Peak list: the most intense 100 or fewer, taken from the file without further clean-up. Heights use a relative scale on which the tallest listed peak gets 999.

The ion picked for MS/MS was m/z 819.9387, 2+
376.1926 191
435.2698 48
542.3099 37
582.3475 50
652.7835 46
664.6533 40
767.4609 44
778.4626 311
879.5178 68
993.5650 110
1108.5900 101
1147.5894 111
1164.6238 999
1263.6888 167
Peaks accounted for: 1164.62 y10+, 778.46 y6+, 376.19 b3+, 1263.69 y11+, 1147.59 y10-NH3+, 993.57 y8+, 879.52 y7+, 582.35 y4+, 435.27 y3+
Candidate sequences:
* FDLVGNNTPVFFIR - 0.99
PTMs: none; Error: +3.8 ppm; Bonds covered: 7 of 13; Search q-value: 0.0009; Observed mass: 1637.863 Da; Peptide ends: one end was not made by the enzyme; Residues whose order the peaks leave open: F1-L3, G5-N6, P9-V10, F12-R14

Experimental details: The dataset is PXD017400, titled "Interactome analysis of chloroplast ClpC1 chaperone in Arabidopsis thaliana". The material is from Arabidopsis thaliana. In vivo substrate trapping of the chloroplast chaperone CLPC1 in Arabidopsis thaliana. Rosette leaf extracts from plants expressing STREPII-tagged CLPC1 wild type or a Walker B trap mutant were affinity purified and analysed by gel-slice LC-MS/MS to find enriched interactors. Recorded for this sample: material: rosette leaf, StrepTactin affinity eluate. Peptides were produced with trypsin as the protease. MS used: Q Exactive.